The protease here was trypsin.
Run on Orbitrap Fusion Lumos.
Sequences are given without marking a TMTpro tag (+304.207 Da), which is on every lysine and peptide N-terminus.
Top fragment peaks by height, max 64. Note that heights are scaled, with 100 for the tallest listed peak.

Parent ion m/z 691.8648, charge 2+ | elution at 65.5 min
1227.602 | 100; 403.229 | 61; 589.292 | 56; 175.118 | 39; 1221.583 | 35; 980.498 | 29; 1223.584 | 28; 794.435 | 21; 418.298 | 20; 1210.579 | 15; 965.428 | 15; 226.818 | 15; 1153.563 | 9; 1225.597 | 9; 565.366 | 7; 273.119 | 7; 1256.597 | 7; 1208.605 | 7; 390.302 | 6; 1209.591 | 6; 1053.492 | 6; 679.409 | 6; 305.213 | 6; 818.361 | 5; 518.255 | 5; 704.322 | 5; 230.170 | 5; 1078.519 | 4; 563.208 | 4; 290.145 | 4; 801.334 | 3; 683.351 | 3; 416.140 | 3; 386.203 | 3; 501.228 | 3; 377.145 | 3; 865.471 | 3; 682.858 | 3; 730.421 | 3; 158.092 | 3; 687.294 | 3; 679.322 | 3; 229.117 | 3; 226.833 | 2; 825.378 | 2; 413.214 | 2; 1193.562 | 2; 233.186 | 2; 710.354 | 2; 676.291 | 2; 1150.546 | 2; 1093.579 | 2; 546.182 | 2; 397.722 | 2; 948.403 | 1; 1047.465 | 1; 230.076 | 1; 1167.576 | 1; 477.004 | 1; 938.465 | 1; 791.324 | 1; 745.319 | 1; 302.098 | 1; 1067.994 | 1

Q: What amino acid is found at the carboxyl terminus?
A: Arginine, written R.

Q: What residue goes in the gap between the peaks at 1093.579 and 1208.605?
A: They sit 115.026 apart, and that matches aspartate (D) (residue mass 115.027).

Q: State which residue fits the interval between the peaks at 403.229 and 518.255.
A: The spacing of 115.026 matches aspartate (D), whose residue mass is 115.027.

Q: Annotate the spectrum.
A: 175.118 is y_1; 290.145 is y_2; 403.229 is y_3; 518.255 is y_4; 589.292 is y_5; 704.322 is y_6; 818.361 is y_7; 965.428 is y_8; 418.298 is b_1; 565.366 is b_2; 679.409 is b_3; 794.435 is b_4; 865.471 is b_5; 980.498 is b_6; 1093.579 is b_7; 1208.605 is b_8; 158.092 is y_1-NH3; 273.119 is y_2-NH3; 386.203 is y_3-NH3; 501.228 is y_4-NH3; 687.294 is y_6-NH3; 801.334 is y_7-NH3; 948.403 is y_8-NH3; 390.302 is a_1; 682.858 is prec-H2O 2+; 683.351 is prec-NH3 2+; 229.117 is int. DI; 230.076 is int. ND; 302.098 is int. DAD; 377.145 is int. FND; 416.140 is int. NDAD; 305.213 is cleaved tag

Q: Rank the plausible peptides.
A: LFNDADIDR
Estimated confidence: 0.99
Other possibilities: none found